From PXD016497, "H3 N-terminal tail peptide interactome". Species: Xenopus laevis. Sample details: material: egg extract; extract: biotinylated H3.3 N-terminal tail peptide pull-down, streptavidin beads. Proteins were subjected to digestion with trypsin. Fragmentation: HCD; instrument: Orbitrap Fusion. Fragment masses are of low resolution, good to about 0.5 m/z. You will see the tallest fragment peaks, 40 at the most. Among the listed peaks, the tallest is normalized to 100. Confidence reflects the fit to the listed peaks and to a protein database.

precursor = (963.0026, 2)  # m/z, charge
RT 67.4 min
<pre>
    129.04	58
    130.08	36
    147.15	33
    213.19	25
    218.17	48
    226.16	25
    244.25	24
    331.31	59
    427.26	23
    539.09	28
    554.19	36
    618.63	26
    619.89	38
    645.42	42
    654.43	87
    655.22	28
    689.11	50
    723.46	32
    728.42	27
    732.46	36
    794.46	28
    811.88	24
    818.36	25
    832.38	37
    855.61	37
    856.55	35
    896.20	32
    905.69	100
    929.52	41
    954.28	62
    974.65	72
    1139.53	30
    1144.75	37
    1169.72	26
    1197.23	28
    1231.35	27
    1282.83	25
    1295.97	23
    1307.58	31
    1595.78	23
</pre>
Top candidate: DVRSSVTSFQEASSLLAK
ID confidence: very strong, 99%
Molecular formula: C82H137N23O30; Calculated mass: 1923.9902 Da; Backbone bonds with an ion: 7 of 17; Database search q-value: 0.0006
Explained peaks:
| m/z | ion |
|---|---|
| 129.04 | y(1)-H2O |
| 147.15 | y(1) |
| 218.17 | y(2) |
| 331.31 | y(3) |
| 427.26 | y(4)-NH3 |
| 554.19 | b(10)^2 |
| 654.43 | b(12)^2 |
| 728.42 | b(7)-NH3 |
| 818.36 | y(8) |
| 832.38 | b(8) |
| 905.69 | y(17)^2 |
| 929.52 | y(9)-NH3 |
| 954.28 | precursor-H2O^2 |
| 1307.58 | b(12) |